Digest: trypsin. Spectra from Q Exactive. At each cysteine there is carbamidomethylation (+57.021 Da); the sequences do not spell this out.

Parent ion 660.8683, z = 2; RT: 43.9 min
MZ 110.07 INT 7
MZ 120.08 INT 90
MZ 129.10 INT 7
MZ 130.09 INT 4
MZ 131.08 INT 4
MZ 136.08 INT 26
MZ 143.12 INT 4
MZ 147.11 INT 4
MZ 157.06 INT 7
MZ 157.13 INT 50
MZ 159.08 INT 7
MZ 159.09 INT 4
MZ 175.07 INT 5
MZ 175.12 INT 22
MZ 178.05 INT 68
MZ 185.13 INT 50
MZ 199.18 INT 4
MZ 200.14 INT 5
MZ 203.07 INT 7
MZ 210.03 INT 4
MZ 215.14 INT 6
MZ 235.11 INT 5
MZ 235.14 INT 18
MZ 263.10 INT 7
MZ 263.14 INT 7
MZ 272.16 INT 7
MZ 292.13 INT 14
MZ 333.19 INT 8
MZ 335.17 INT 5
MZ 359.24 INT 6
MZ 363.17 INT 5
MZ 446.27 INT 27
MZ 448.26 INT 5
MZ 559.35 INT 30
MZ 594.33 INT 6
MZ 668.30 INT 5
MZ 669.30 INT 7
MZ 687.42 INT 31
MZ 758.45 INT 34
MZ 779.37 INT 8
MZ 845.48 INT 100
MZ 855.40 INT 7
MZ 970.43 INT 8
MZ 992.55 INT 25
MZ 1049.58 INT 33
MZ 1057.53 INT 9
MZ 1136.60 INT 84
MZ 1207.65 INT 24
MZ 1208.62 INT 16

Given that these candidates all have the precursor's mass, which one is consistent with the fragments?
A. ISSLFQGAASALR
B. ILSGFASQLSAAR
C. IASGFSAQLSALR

IASGFSAQLSALR, listed as C.

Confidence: very high
Peak assignments: 175.12 (y1), 359.24 (y3), 446.27 (y4), 559.35 (y5), 687.42 (y6), 758.45 (y7), 845.48 (y8), 992.55 (y9), 1049.58 (y10), 1136.60 (y11), 1207.65 (y12), 185.13 (b2), 272.16 (b3), 157.13 (a2), 131.08 (internal AS-CO), 159.08 (internal AS), 235.11 (internal FS), 292.13 (internal SGF), 363.17 (internal ASGF), 120.08 (Imm-F)